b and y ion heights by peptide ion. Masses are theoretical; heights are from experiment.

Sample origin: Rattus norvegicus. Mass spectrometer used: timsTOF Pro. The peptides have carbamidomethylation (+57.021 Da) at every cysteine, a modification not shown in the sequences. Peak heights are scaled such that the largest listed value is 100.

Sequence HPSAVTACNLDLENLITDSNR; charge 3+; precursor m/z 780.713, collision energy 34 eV
289.16 100.0 (y_2), 297.16 91.5 (b_6²⁺), 322.15 66.1 (b_3), 376.19 60.2 (y_3), 469.71 48.3 (b_9²⁺), 491.22 72.9 (y_4), 492.26 56.8 (b_5), 583.77 70.4 (b_11²⁺), 592.27 49.1 (y_5), 593.30 19.5 (b_6)
640.31 82.2 (b_12²⁺), 645.32 41.5 (y_11²⁺), 664.34 59.3 (b_7), 704.83 39.8 (b_13²⁺), 705.35 72.0 (y_6), 761.85 65.2 (b_14²⁺), 818.39 73.7 (b_15²⁺), 818.44 38.1 (y_7), 824.37 50.0 (b_8), 874.94 54.2 (b_16²⁺)
925.46 37.3 (b_17²⁺), 932.48 50.8 (y_8), 938.41 50.0 (b_9), 1051.50 34.7 (b_10), 1061.52 35.6 (y_9), 1166.53 29.7 (b_11), 1174.61 38.1 (y_10), 1289.63 21.2 (y_11), 1408.65 42.4 (b_13)

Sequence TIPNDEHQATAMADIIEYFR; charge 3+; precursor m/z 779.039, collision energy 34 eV
485.25 26.0 (y_3), 589.78 31.5 (b_11²⁺), 614.29 26.7 (y_4), 614.81 78.0 (y_10²⁺), 727.38 16.1 (y_5), 748.33 26.0 (b_14²⁺), 804.87 42.5 (b_15²⁺), 807.36 4.8 (b_7), 840.46 23.4 (y_6), 935.42 30.8 (b_8)
1007.46 24.5 (b_18²⁺), 1026.53 33.3 (y_8), 1060.99 100.0 (y_18²⁺)

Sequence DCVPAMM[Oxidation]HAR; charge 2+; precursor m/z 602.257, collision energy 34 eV
276.06 28.6 (b_2), 375.13 19.5 (b_3), 530.25 16.0 (y_4), 543.22 21.4 (b_5), 661.29 5.7 (y_5), 732.33 21.4 (y_6), 829.38 100.0 (y_7), 928.45 24.8 (y_8)

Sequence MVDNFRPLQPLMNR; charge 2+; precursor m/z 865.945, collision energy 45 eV
231.12 100.0 (b_2), 420.20 48.7 (y_3), 533.29 68.9 (y_4), 607.25 31.9 (b_5), 630.34 55.5 (y_5), 758.40 29.4 (y_6), 763.36 69.7 (b_6), 871.48 30.2 (y_7), 968.53 86.6 (y_8), 973.49 35.3 (b_8)
1101.55 16.0 (b_9), 1311.69 30.2 (b_11)